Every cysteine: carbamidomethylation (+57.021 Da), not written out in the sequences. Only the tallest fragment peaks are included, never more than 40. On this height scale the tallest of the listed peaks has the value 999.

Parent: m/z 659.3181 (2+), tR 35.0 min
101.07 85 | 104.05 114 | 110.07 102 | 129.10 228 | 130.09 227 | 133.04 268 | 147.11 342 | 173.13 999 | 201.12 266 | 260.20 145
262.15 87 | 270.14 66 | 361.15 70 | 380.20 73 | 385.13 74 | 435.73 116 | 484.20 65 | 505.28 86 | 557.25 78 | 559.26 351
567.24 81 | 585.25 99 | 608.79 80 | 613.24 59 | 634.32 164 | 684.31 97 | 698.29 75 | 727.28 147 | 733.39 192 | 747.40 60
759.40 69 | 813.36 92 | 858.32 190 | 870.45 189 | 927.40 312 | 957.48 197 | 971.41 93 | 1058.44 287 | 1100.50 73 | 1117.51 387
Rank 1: TVCSHVENMIK (firm, 99%)
Precursor error: -0.0 ppm; Matched intensity: 85%; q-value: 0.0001
Interpreted peaks: a2 = 173.13 | y9 = 1117.51 | y9 2+ = 559.26 | y1 = 147.11 | b8 = 927.40 | b9 = 1058.44 | Imm-C(cam) = 133.04 | b2 = 201.12 | y1-H2O = 129.10 | y1-NH3 = 130.09 | y8 = 957.48 | y6 = 733.39 | y7 = 870.45 | y5 = 634.32 | y2 = 260.20 | y7 2+ = 435.73 | Imm-M = 104.05 | Imm-H = 110.07 | b5 = 585.25 | b6 = 684.31 | b7 = 813.36 | y4 = 505.28 | b5-H2O = 567.24 | y10 2+ = 608.79 | a5 = 557.25 | int(CSH) = 385.13 | y9-NH3 = 1100.50 | b3 = 361.15 | int(VCSH) = 484.20

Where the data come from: Digest: trypsin. The peptide ions were fragmented by HCD; the mass spectrometer was Q Exactive.